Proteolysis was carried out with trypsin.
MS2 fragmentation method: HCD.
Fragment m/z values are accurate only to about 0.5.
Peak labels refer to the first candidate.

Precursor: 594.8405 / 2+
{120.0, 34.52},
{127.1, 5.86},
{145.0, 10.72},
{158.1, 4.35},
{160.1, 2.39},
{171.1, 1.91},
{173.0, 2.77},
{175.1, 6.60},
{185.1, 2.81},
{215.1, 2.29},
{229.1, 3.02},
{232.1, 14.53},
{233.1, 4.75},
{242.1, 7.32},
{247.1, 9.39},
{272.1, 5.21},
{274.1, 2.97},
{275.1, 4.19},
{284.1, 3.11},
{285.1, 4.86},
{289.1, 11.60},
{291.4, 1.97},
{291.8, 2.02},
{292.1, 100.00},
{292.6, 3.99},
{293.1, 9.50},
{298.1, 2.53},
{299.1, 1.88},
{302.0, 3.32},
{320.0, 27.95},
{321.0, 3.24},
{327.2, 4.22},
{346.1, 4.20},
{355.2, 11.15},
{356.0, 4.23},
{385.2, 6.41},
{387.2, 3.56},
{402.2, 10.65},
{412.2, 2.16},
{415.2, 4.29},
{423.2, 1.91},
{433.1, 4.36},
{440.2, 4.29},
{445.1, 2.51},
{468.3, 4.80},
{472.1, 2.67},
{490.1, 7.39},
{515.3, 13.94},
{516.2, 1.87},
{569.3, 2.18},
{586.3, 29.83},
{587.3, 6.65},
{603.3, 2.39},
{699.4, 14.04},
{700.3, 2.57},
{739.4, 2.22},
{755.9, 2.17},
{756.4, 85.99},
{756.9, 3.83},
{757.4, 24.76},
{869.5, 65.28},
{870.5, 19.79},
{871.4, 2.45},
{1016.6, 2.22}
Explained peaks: 175.1 [y1+], 232.1 [y2+], 289.1 [y3+], 402.2 [y4+], 515.3 [y5+], 586.3 [y6+], 699.4 [y7+], 756.4 [y8+], 869.5 [y9+], 1016.6 [y10+], 173.0 [b1+], 320.0 [b2+], 433.1 [b3+], 490.1 [b4+], 603.3 [b5+], 158.1 [y1-NH3+], 215.1 [y2-NH3+], 272.1 [y3-NH3+], 385.2 [y4-NH3+], 569.3 [y6-NH3+], 739.4 [y8-NH3+], 302.0 [b2-H2O+], 415.2 [b3-H2O+], 472.1 [b4-H2O+], 145.0 [a1+], 292.1 [a2+], 120.0 [Imm-F], 516.2 [y5+ isotope], 587.3 [y6+ isotope], 700.3 [y7+ isotope], 870.5 [y9+ isotope]
ID: [Carbamidomethyl]-DFLGLALLGGR (60%); alternatively D[Carbamidomethyl]FLGLALLGGR (25%)
The site of the modification is ambiguous.
Precursor neutral mass: 1187.666 Da